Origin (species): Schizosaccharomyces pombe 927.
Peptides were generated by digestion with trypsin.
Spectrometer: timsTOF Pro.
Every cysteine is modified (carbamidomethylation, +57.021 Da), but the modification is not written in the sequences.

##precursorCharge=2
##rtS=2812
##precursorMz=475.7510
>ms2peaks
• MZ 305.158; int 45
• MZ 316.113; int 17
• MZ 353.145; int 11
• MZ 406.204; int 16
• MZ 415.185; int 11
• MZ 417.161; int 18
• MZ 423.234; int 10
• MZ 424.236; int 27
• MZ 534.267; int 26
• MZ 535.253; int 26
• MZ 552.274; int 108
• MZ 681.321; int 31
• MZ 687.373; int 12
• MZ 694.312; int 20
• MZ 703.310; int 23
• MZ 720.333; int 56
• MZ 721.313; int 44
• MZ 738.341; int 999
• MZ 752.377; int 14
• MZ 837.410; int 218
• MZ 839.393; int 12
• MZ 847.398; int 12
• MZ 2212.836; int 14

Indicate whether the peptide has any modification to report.
Negative.

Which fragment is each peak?
ion	m/z
y(3) +TFR	423.234
y(4) +E	552.274
y(5) +E	681.321
y(6) +G	738.341
y(7) +V	837.410
y(2)-17	305.158
y(3)-17	406.204
y(4)-18	534.267
y(4)-17	535.253
y(6)-18	720.333
y(6)-17	721.313
internal GEE	316.113
internal VGEE	415.185
internal GEET	417.161

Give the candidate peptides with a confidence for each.
LVGEETFR, firm, 99%

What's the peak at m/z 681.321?
You are looking at y(5) at m/z 681.321, which corresponds to the last 5 residues (EETFR), charge 1+.

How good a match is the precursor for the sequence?
By calculation the m/z is 475.7507, which means an error of +0.6 ppm.

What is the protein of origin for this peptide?
Threonine dehydratase, mitochondrial (SPBC1677.03c, O94634), residues 330 to 337.

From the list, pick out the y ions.
y3, y4, y5, y6 and y7.